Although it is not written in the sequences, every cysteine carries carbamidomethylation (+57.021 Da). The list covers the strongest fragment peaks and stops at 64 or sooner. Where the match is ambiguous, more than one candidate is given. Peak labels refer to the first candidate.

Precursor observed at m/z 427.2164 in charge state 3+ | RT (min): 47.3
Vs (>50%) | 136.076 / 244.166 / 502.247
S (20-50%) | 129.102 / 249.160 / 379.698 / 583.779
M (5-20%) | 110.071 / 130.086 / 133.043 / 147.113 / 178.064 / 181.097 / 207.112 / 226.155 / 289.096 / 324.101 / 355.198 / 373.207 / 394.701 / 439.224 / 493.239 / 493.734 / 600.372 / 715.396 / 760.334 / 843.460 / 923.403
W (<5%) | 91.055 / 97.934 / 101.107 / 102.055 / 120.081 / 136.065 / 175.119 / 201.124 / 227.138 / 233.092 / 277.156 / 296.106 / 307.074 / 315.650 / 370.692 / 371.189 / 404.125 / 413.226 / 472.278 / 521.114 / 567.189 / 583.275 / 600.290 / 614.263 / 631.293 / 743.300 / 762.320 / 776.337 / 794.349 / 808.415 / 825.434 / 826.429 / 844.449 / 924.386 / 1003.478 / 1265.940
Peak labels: 101.107 [K immonium], 102.055 [E immonium], 129.102 [y1-H2O], 130.086 [y1-NH3], 133.043 [C(cam) immonium], 136.076 [Y immonium], 147.113 [y1], 226.155 [y2-H2O], 227.138 [y2-NH3], 244.166 [y2], 249.160 [a2], 277.156 [b2], 289.096 [internal CQ], 296.106 [internal YC-CO], 324.101 [internal YC], 355.198 [y3-H2O], 373.207 [y3], 404.125 [internal CQD], 413.226 [y7-H2O^2], 472.278 [y4], 493.239 [y8-H2O^2], 493.734 [y8-NH3^2], 502.247 [y8^2], 567.189 [internal YCQD], 583.779 [y9^2], 600.372 [y5], 715.396 [y6], 825.434 [y7-H2O], 826.429 [y7-NH3], 843.460 [y7], 1003.478 [y8]
Rank 1: LYCQDKVEPK (confidence 99%)
Modifications: only the fixed ones
Chemical formula: C56H90N14O18S
Share of listed intensity explained: 75%
Species: Nematostella vectensis
Residues the ladder does not order: none

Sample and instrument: Source organism: Nematostella vectensis. Protease for the digest: trypsin. Instrument: Q Exactive (fragmentation by HCD).